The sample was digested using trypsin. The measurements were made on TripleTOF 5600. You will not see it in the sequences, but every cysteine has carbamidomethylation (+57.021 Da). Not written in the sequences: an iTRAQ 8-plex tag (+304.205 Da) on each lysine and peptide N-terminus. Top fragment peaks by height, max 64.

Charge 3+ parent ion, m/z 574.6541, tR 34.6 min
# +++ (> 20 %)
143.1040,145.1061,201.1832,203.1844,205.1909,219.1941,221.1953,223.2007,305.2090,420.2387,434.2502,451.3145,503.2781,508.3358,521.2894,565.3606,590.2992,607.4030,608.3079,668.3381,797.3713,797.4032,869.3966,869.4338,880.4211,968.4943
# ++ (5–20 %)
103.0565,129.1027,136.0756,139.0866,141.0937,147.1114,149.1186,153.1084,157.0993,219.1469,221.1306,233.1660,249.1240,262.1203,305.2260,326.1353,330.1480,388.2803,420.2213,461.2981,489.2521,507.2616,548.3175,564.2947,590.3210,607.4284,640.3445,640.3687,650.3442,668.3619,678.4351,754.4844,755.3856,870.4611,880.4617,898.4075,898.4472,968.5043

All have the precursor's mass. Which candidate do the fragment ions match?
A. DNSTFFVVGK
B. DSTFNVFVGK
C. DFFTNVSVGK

Chosen: B (DSTFNVFVGK). Matched b and y ions: 5 for A, 10 for B and 4 for C.

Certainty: 99%
Fragment annotation: [(451.31, "y1"), (508.34, "y2"), (607.40, "y3"), (754.48, "y4"), (420.24, "b1"), (507.26, "b2"), (608.31, "b3"), (755.39, "b4"), (869.43, "b5"), (968.49, "b6"), (489.25, "b2-H2O"), (590.30, "b3-H2O"), (305.21, "intact tag")]